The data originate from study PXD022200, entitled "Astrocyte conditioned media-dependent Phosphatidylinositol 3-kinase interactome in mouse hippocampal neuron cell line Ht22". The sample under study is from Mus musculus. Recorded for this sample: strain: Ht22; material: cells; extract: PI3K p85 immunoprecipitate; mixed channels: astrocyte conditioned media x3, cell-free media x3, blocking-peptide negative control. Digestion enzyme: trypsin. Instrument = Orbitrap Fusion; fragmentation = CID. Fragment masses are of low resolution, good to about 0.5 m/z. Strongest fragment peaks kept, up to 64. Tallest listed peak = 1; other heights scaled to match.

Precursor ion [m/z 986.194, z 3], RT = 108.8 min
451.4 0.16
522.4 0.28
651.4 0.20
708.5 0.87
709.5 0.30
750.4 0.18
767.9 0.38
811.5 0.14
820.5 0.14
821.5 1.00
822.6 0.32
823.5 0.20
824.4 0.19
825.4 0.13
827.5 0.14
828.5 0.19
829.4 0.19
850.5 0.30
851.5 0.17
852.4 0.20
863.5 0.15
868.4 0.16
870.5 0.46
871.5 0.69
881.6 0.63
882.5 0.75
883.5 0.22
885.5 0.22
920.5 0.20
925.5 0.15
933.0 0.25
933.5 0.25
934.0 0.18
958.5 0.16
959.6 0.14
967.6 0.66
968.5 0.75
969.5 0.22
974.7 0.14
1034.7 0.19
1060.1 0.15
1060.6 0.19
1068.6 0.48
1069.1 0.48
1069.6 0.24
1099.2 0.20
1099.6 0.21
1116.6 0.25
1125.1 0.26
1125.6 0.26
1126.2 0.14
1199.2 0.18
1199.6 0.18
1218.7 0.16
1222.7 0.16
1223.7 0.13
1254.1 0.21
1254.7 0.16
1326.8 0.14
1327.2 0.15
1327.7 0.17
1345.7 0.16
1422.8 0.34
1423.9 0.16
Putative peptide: NGFIQSLK[iTRAQ8plex]DDPSQSTNVLGEAK[iTRAQ8plex] [near certain]
Mods: an iTRAQ 8-plex tag on K8 and an iTRAQ 8-plex tag on K22
Chemical formula: C114[13C]14H210N34[15N]2O43
Calculated mass: 2955.5763 Da
Taxon: Staphylococcus aureus
Neutral mass: 2955.560 Da
Residues the ladder does not order: N1-Q5, S6-L7, K8-D10, P11-Q13, S14-T15
Ion assignments: 451.4 y(1), 522.4 y(2), 651.4 y(3), 708.5 y(4), 709.5 y(4) isotope, 767.9 y(12)^2+, 821.5 y(5), 822.6 y(5) isotope, 868.4 b(13)^2+, 920.5 y(6), 1034.7 y(7), 1068.6 b(17)^2+, 1099.2 y(15)^2+, 1125.1 b(18)^2+, 1199.6 y(17)^2+, 1222.7 y(9), 1223.7 y(9) isotope, 1422.8 b(10), 1423.9 b(10) isotope